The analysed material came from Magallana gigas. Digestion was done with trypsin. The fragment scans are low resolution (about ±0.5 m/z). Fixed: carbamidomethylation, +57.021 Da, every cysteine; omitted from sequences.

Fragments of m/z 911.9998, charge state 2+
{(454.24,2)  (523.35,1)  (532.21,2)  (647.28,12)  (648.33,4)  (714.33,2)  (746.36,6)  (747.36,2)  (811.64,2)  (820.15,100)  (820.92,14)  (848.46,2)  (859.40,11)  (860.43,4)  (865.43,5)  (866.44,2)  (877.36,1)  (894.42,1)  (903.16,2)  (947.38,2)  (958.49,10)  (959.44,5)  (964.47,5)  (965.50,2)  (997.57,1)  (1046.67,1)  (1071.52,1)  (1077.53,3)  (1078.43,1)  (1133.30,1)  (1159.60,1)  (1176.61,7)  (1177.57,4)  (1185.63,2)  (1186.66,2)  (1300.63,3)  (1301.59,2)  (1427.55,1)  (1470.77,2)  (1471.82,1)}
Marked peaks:
* 532.21 = y4
* 647.28 = y5
* 746.36 = y6
* 859.40 = y7
* 958.49 = y8
* 1185.63 = y10
* 1300.63 = y11
* 1470.77 = y13
* 820.15 = y15 2+
* 865.43 = b9
* 964.47 = b10
* 1077.53 = b11
* 1176.61 = b12
* 848.46 = b9-NH3
* 1159.60 = b12-NH3
* 903.16 = prec-H2O 2+
* 648.33 = y5 13C
* 747.36 = y6 13C
* 860.43 = y7 13C
* 866.44 = b9 13C
* 959.44 = y8 13C
* 965.50 = b10 13C
* 1078.43 = b11 13C
* 1177.57 = b12 13C
* 1186.66 = y10 13C
* 1301.59 = y11 13C
* 1471.82 = y13 13C
Suggested sequence: ALPAGLDNIVLVDEEVR
Assignment confidence: 0.99
Elemental formula: C80H135N21O27
Error: +0.8 ppm
Bond coverage: 9 of 16
Neutral mass: 1821.985 Da
Residues whose order the peaks leave open: A1-L2, P3-A4, G5-L6, N8-I9, E14-R17